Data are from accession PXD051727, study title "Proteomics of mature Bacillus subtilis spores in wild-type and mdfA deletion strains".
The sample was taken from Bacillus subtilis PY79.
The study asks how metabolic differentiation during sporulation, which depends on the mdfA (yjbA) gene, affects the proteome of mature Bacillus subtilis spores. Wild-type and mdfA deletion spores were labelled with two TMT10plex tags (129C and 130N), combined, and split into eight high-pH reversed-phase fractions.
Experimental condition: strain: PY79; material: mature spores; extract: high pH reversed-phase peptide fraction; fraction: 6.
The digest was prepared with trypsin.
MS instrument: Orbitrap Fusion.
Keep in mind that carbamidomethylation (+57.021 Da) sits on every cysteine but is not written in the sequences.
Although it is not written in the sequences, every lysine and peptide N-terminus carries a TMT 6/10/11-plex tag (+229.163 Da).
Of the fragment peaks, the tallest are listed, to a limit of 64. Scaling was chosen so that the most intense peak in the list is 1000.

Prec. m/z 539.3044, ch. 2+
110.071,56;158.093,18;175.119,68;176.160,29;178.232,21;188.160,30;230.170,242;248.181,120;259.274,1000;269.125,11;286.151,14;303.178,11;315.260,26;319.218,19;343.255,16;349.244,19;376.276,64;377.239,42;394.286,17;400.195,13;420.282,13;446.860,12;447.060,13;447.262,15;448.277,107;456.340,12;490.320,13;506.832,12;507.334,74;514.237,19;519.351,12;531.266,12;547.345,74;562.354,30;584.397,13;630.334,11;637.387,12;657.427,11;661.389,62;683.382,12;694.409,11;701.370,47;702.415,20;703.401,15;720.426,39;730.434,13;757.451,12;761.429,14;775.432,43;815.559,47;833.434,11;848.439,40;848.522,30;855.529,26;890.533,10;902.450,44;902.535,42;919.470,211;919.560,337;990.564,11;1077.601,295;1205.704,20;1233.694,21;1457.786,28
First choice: FAVNNQR (prob. 99%)
Mods: only the fixed ones; Elemental formula: C44[13C]4H77N14[15N]O13; Calculated mass: 1076.5930 Da; Mass error: +1.2 ppm; Explained intensity: 30%; Cleavages seen: 6 of 6; Species: Bacillus subtilis; Precursor neutral mass: 1076.594 Da; Residues whose order the peaks leave open: none
Peak identities: 1077.601 (parent), 230.170 (cleaved tag), 448.277 (b2), 547.345 (b3), 175.119 (y1), 661.389 (b4), 701.370 (y6), 775.432 (b5), 377.239 (b1), 349.244 (a1), 514.237 (y4-NH3), 158.093 (y1-NH3), 286.151 (y2-NH3), 400.195 (y3-NH3), 420.282 (a2), 531.266 (y4), 519.351 (a3), 630.334 (y5), 303.178 (y2)